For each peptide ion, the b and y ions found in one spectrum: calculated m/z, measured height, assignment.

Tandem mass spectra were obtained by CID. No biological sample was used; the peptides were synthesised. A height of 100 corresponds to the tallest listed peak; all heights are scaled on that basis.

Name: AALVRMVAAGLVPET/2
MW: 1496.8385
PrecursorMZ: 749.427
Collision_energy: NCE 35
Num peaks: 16
346.161 47 y3
445.229 8 y4
527.315 2 b11++
576.850 4 b12++
615.335 3 y6
625.376 1 b13++
642.376 2 b6
686.372 5 y7
689.897 9 b14++
713.908 1 y14++
741.444 9 b7
812.481 6 b8
883.518 8 b9
940.540 1 b10
1053.624 12 b11
1152.692 100 b12

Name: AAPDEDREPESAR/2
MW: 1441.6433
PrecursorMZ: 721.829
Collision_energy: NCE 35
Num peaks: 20
246.156 1 y2
333.188 30 y3
422.717 95 y7++
462.231 2 y4
480.231 35 y8++
484.204 4 b5
544.752 100 y9++
559.283 86 y5
599.231 5 b6
602.265 3 y10++
634.773 2 b12++
650.792 39 y11++
686.310 4 y12++
688.326 20 y6
755.332 11 b7
844.427 8 y7
884.374 49 b8
1110.470 34 b10
1197.502 3 b11
1268.539 13 b12

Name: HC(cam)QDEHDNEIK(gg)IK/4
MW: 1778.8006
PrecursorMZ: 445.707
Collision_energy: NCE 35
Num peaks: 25
147.113 3 y1
251.671 3 y3++
260.197 12 y2
271.095 1 b4++
308.213 2 y4++
370.868 1 y8+++
372.734 1 y5++
389.137 8 b9+++
413.882 7 y9+++
426.155 27 b3
426.832 16 b10+++
461.659 1 b7++
487.269 1 y7++
494.911 1 y11+++
502.335 68 y3
507.544 19 b11+++
518.680 8 b8++
541.182 7 b4
545.239 6 b12+++
548.255 4 y12+++
555.799 25 y8++
583.202 100 b9++
615.419 3 y4
620.320 1 y9++
639.744 23 b10++